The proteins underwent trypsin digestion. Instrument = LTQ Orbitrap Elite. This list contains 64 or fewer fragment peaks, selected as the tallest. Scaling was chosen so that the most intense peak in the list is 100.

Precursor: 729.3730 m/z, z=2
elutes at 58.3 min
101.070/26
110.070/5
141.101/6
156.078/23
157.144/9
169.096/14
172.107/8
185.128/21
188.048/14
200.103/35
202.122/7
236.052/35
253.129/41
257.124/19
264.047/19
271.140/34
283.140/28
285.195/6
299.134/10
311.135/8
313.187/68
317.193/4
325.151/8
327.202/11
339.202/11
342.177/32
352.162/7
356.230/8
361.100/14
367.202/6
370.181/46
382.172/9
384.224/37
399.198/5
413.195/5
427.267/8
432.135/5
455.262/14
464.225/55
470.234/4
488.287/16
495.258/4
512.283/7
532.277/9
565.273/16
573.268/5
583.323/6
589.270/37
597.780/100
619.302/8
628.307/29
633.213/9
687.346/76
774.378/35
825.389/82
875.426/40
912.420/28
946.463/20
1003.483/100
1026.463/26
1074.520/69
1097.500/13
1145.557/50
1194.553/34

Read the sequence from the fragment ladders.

Neutral mass 1456.731 Da (precursor m/z 729.3730, 2+).

y fragments, read from the C-terminus, starting with one water and one proton (19.018):
y1 156.078: +137.060 = H
y2 257.124: +101.046 = T
y 687.346: +430.222 = a gap, not read here
y 774.378: +87.032 = S
y 875.426: +101.048 = T
y 946.463: +71.037 = A
y 1003.483: +57.020 = G
y 1074.520: +71.037 = A
y 1145.557: +71.037 = A
MH+ exceeds the last y ion by 312.18, corresponding to a gap, not read here

Take a proton (1.007) as the start and read the b series from the N-terminus:
b2 185.128: +184.121 = maybe A + L/I; order not shown
b3 313.187: +128.059 = Q
b4 384.224: +71.037 = A
b5 455.262: +71.038 = A
b6 512.283: +57.021 = G
b7 583.323: +71.040 = A

Result: (184.121 Da)QAAGATS(430.222 Da)TH, incomplete where a mass is shown.

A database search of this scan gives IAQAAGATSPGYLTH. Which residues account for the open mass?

184.121 Da is IA, whose residues add up to 184.121.
430.222 Da is PGYL, whose residues add up to 430.222.
Total: 1456.731 Da calculated, 1456.731 Da from the precursor.

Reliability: 99%
Identified fragments:
101.07,immonium Q
110.07,immonium H
156.08,y1
172.11,int. AQ-CO
185.13,b2
200.10,int. AQ
257.12,y2
271.14,int. AQA
285.20,a3
313.19,b3
342.18,int. AQAA
356.23,a4
367.20,b4-NH3
384.22,b4
427.27,a5
455.26,b5
495.26,b6-NH3
512.28,b6
532.28,int. PGYLT
583.32,b7
628.31,y13-H2O 2+
687.35,y6
774.38,y7
875.43,y8
946.46,y9
1003.48,y10
1074.52,y11
1145.56,y12